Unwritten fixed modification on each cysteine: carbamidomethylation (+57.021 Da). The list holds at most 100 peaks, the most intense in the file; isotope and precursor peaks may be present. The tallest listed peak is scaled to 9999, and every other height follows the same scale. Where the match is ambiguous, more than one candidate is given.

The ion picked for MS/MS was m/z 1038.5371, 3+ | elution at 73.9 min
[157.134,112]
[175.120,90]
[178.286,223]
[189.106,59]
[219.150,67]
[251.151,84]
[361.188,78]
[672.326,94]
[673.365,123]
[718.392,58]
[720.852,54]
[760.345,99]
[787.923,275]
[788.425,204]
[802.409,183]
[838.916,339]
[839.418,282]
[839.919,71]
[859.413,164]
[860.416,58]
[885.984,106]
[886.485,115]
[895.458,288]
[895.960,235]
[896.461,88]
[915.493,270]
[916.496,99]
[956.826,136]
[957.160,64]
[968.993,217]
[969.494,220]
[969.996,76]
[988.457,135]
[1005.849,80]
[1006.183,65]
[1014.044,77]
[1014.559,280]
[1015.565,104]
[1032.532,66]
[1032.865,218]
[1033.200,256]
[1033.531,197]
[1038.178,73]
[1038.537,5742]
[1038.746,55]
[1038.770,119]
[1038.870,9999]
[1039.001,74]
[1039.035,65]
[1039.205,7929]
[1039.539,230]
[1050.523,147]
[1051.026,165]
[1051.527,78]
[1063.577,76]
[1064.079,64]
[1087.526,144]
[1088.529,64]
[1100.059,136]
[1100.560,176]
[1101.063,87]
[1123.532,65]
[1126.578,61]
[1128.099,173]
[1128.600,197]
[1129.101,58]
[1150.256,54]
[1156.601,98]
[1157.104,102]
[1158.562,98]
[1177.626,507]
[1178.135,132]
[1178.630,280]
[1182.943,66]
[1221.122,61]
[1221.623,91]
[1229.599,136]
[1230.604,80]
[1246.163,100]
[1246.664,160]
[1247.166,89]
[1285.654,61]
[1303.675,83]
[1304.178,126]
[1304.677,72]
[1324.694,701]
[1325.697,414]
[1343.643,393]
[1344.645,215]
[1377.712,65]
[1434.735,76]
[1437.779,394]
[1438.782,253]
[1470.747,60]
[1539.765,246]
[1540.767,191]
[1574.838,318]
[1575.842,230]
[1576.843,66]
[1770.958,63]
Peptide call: VFNFDHVEVAANPVHLFYVLEQQIER - very strong, 99%
Chemical formula: C145H213N37O40
Calculated monoisotopic mass: 3112.5771 Da
Error: +4.0 ppm
Bonds covered: 20 of 25
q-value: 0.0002
Measured neutral mass: 3112.589 Da
Peak identities: y1 = 175.120; y5 = 673.365; y6 = 802.409; y7 = 915.493; y8 = 1014.559; y9 = 1177.626; y10 = 1324.694; y11 = 1437.779; y12 = 1574.838; y12^2 = 787.923; y14 = 1770.958; y14^2 = 885.984; y17^2 = 1014.044; y18^2 = 1063.577; y19^2 = 1128.099; y21^2 = 1246.163; y22^2 = 1303.675; b3 = 361.188; b6 = 760.345; b7 = 859.413; b8 = 988.457; b9 = 1087.526; b10 = 1158.562; b11 = 1229.599; b12 = 1343.643; b12^2 = 672.326; b13^2 = 720.852; b14 = 1539.765; b15^2 = 838.916; b16^2 = 895.458; b17^2 = 968.993; b18^2 = 1050.523; b19^2 = 1100.059; b20^2 = 1156.601; b21^2 = 1221.122; a2 = 219.150; precursor-18^3 = 1032.532; precursor-17^3 = 1032.865; precursor^3 = 1038.537; int(HL) = 251.151; y12^2+i = 788.425; b15^2+i = 839.418; b15^2+2i = 839.919; b7+i = 860.416; y14^2+i = 886.485; b16^2+i = 895.960; b16^2+2i = 896.461; y7+i = 916.496; b17^2+i = 969.494; b17^2+2i = 969.996; y8+i = 1015.565; precursor-17^3+i = 1033.200; precursor-17^3+2i = 1033.531; precursor^3+i = 1038.870; precursor^3+2i = 1039.205; precursor^3+3i = 1039.539; b18^2+i = 1051.026; b18^2+2i = 1051.527; y18^2+i = 1064.079; b9+i = 1088.529; b19^2+i = 1100.560; b19^2+2i = 1101.063; y19^2+i = 1128.600; y19^2+2i = 1129.101; b20^2+i = 1157.104; y9+i = 1178.630; b21^2+i = 1221.623; b11+i = 1230.604; y21^2+i = 1246.664; y21^2+2i = 1247.166; y22^2+i = 1304.178; y22^2+2i = 1304.677; y10+i = 1325.697; b12+i = 1344.645; y11+i = 1438.782; b14+i = 1540.767; y12+i = 1575.842; y12+2i = 1576.843

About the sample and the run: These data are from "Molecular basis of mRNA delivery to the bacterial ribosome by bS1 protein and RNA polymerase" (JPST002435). Sample: Escherichia coli. Conditions of this sample: fraction: peptide SEC fraction 6. The proteins were cleaved with trypsin. Instrument: Orbitrap Fusion Lumos, HCD.